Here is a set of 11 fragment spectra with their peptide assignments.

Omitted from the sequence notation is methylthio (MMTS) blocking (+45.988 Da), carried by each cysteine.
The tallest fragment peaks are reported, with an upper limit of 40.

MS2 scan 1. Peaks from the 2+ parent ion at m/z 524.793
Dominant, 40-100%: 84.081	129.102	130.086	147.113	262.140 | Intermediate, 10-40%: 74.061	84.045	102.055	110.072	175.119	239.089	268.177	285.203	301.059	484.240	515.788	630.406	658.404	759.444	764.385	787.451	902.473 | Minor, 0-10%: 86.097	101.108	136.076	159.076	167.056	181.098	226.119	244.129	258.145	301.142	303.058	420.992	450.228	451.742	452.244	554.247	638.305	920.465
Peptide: KRPIYEDK 99%
Modified residues: none | Chemical formula: C47H77N13O14 | Protein: Eukaryotic translation initiation factor 5B (EIF5B, O60841)
Peak identities: imm(E-H2O) 84.045 | imm(K-NH3) 84.081 | imm(L/I) 86.097 | a1 101.108 | imm(E) 102.055 | y1-H2O 129.102 | y1-NH3 130.086 | imm(Y) 136.076 | y1 147.113 | y2-H2O 244.129 | y2 262.140 | b2-NH3 268.177 | b2 285.203 | b7++ 451.742 | b7++ isotope 452.244 | prec-H2O++ 515.788 | y4 554.247 | a5 630.406 | b5 658.404 | y6 764.385 | b6 787.451 | b7 902.473

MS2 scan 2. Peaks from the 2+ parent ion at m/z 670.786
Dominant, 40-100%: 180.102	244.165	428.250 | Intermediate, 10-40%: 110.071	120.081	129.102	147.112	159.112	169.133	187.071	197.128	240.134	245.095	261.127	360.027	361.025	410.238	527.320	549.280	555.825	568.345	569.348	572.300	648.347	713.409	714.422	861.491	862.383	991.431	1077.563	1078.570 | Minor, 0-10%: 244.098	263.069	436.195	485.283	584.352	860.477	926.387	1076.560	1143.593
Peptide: EGVECEVINM(+15.99)R 90%
Modified residues: oxidation on M10 | Chemical formula: C52H89N15O20S3 | Protein: Pyruvate dehydrogenase E1 component subunit beta, mitochondrial (PDHB, P11177)
Peak identities: b2 187.071 | y3 436.195 | y4-CH4SO 485.283 | y4 549.280 | y5-CH4SO 584.352 | y5 648.347 | y7-CH4SO 862.383 | y7 926.387 | y8-CH4SO 991.431

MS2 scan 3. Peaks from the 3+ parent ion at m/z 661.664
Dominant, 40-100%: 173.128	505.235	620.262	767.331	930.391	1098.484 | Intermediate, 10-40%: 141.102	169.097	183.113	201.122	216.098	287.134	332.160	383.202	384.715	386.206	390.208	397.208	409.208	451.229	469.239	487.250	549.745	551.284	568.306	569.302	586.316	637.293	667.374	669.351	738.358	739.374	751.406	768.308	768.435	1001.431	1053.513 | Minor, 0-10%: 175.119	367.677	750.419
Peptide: GEEAHLPPVSDLTVEFDK 90%
Modified residues: none | Chemical formula: C88H135N21O31 | Protein: Ankyrin repeat and LEM domain-containing protein 2 (ANKLE2, Q86XL3)
Peak identities: b7++ 367.677 | y3 409.208 | b6 637.293 | y6 738.358 | y9 1053.513

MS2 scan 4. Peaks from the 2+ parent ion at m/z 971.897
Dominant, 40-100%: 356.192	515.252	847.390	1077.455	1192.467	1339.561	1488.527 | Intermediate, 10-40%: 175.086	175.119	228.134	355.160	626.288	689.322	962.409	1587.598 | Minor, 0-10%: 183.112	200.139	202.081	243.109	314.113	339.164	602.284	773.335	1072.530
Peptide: LNQVCFDDDGTSSPQDR 99%
Modified residues: only the fixed ones | Chemical formula: C77H119N23O32S2 | Protein: Nuclear pore complex protein Nup93 (NUP93, Q8N1F7)
Peak identities: y1 175.119 | a2 200.139 | b2 228.134 | internal NQ 243.109 | b3-NH3 339.164 | b3 356.192 | y4 515.252 | y5 602.284 | y6 689.322 | y7-NH3 773.335 | y8 847.390 | y9 962.409 | y10 1077.455 | y11 1192.467 | y12 1339.561 | y13 1488.527 | y14 1587.598

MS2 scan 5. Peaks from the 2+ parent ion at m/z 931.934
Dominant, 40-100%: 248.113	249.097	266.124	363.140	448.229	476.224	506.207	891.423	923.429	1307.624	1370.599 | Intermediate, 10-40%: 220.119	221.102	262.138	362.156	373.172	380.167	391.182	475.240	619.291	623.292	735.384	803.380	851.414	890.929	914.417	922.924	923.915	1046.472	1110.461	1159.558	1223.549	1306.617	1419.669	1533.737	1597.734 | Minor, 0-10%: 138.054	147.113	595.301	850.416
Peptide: QHNIFLDQM(+15.99)TIDEDK 99%
Modified residues: oxidation on M9 | Chemical formula: C79H123N21O29S | Protein: Kinesin-like protein KIF11 (KIF11, P52732)
Peak identities: y1 147.113 | b2-H2O 248.113 | b2-NH3 249.097 | y2 262.138 | b2 266.124 | b3-H2O 362.156 | b3-NH3 363.140 | y3-H2O 373.172 | b3 380.167 | y3 391.182 | b4-H2O 475.240 | b4-NH3 476.224 | y4 506.207 | y5 619.291 | b5-NH3 623.292 | b6-H2O 735.384 | y7-CH4SO 803.380 | b7-H2O 850.416 | prec-H2O++ 922.924 | prec-H2O++ isotope 923.429 | y9 1110.461 | y10 1223.549 | y11-CH4SO 1306.617 | y11-CH4SO isotope 1307.624 | y11 1370.599 | y13-CH4SO 1533.737 | y13 1597.734

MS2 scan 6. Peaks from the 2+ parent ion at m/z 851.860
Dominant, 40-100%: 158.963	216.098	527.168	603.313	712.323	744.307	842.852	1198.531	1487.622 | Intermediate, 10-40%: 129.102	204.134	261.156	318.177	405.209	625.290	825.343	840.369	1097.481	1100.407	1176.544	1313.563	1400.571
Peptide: SGASSSEQNNNSYETK 90%
Modified residues: none | Chemical formula: C66H103N21O32 | Protein: 6-phosphofructo-2-kinase/fructose-2,6-bisphosphatase 2 (PFKFB2, O60825)
Peak identities: y1-H2O 129.102 | b3 216.098 | y13++ 744.307 | prec-H2O++ 842.852 | y9 1097.481 | y11 1313.563 | y12 1400.571 | y13 1487.622

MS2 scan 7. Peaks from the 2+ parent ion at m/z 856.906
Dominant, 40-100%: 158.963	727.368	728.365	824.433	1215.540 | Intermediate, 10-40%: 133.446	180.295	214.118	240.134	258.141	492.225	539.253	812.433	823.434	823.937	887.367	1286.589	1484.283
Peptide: GGVVNAAKEEHETDEK 90%
Modified residues: none | Chemical formula: C70H113N21O29 | Protein: U2 snRNP-associated SURP motif-containing protein (U2SURP, O15042)
Peak identities: b3 214.118 | y2-H2O 258.141 | y4 492.225 | y7 887.367 | y10 1215.540 | y11 1286.589

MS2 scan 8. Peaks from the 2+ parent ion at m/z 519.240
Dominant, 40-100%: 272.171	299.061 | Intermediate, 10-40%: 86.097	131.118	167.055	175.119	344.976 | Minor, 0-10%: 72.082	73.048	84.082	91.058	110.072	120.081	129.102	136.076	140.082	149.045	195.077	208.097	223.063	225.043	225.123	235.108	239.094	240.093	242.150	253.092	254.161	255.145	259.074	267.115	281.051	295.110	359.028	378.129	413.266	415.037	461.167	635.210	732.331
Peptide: LQM(+15.99)FDDPR 90%
Modified residues: oxidation on M3 | Chemical formula: C44H68N12O15S | Protein: Kinesin-like protein KIF11 (KIF11, P52732)
Peak identities: imm(L/I) 86.097 | imm(F) 120.081 | y1 175.119 | b2-NH3 225.123 | b2 242.150 | y2-H2O 254.161 | y2-NH3 255.145 | internal M(+15.99)F-CO 267.115 | y2 272.171 | internal M(+15.99)F 295.110 | internal FDD 378.129 | y6-CH4SO 732.331

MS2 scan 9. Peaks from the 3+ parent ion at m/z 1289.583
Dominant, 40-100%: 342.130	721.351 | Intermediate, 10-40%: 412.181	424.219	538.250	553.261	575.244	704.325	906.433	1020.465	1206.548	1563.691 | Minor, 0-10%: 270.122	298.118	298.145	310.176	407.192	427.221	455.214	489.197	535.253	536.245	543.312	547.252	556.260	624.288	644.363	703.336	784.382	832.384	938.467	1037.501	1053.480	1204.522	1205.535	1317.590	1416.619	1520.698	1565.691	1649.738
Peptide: DKVSLTCM(+15.99)ITDFFPEDITVEWQWNGQPAENYK 90%
Modified residues: oxidation on M8 | Chemical formula: C173H252N40O55S3
Peak identities: y2 310.176 | internal PED 342.130 | y3-NH3 407.192 | internal PAEN 412.181 | y3 424.219 | internal PEDI 455.214 | internal FPED 489.197 | y4-H2O 535.253 | b5 543.312 | y4 553.261 | internal PEDIT 556.260 | internal PAENY 575.244 | y5 624.288 | b6 644.363 | y6-H2O 703.336 | y6-NH3 704.325 | y6 721.351 | y7-NH3 832.384 | y8 906.433 | y9 1020.465 | b9 1053.480 | y10 1206.548 | y11-NH3 1317.590 | b12 1416.619 | y12 1520.698 | b13 1563.691 | y13 1649.738

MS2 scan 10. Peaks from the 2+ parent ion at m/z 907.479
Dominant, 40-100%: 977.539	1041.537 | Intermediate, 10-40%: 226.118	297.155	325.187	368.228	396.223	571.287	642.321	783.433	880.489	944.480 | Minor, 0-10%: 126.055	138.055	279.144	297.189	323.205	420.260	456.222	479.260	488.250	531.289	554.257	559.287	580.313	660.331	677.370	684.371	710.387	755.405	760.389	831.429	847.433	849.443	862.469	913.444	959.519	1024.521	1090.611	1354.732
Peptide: APQVYTIPPPKEQM(+15.99)AK 90%
Modified residues: oxidation on M14 | Chemical formula: C82H132N20O24S
Peak identities: b3-H2O 279.144 | b3 297.155 | internal PPK 323.205 | internal PQV 325.187 | a4 368.228 | b4 396.223 | internal PPPK 420.260 | internal PQVY 488.250 | a5 531.289 | b5 559.287 | b6-H2O 642.321 | b6 660.331 | b7-H2O 755.405 | y7-CH4SO 783.433 | y7 847.433 | y8-CH4SO 880.489 | y8 944.480 | y9-CH4SO 977.539 | y9-NH3 1024.521 | y9 1041.537 | y12-CH4SO 1354.732

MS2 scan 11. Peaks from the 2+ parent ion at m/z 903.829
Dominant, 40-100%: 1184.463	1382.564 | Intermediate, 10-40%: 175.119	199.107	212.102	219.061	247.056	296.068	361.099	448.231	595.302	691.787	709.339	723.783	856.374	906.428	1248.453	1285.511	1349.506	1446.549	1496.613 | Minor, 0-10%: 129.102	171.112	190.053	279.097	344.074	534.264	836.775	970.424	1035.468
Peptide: CPNPTCENM(+15.99)NFSWR 99%
Modified residues: oxidation on M9 | Chemical formula: C73H107N21O23S5 | Protein: RNA-binding protein FUS (FUS, P35637)
Peak identities: internal PT-CO 171.112 | y1 175.119 | internal PT 199.107 | internal PN 212.102 | a2 219.061 | b2 247.056 | b3-NH3 344.074 | b3 361.099 | y3 448.231 | y4 595.302 | y11-CH4SO++ 691.787 | y5 709.339 | y11++ 723.783 | y6 856.374 | y7 970.424 | y8-CH4SO 1035.468 | y9-CH4SO 1184.463 | y9 1248.453 | y10-CH4SO 1285.511 | y10 1349.506 | y11-CH4SO 1382.564 | y11 1446.549

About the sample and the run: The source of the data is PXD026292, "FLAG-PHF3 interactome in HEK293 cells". Organism(s): Homo sapiens. Proteins were cut into peptides with trypsin. Note that the data were acquired on Q Exactive with HCD fragmentation.